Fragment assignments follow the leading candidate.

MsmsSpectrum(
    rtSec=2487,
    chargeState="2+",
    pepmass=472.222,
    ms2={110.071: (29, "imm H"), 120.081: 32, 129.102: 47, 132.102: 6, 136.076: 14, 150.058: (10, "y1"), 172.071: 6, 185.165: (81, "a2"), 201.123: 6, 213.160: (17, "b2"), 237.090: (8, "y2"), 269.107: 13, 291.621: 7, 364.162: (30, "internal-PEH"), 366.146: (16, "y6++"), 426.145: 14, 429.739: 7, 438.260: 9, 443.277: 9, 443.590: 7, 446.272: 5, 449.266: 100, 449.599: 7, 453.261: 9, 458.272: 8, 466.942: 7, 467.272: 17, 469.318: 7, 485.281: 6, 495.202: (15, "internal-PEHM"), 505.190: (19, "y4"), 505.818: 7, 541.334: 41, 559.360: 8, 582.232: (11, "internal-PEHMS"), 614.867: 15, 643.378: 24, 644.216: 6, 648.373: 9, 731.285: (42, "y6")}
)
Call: VLPEHMSM
Match confidence: fairly confident, 95%
Chemical formula: C40H66N10O12S2
Bonds covered: 4 of 7
Source protein: ATP-citrate synthase (ACLY, P53396)
Species: Homo sapiens
Neutral mass: 942.429 Da
Order taken from the database: V1-L2, P3-E4, H5-M6

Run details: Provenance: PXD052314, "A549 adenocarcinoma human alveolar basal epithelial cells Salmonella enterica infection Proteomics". The study covers Escherichia coli and Homo sapiens. The sample: strain: A549; material: cells. Keep in mind that nobody digested this sample with a protease before measuring it. The fragmentation method was HCD, and the measurements were made on Orbitrap Exploris 480.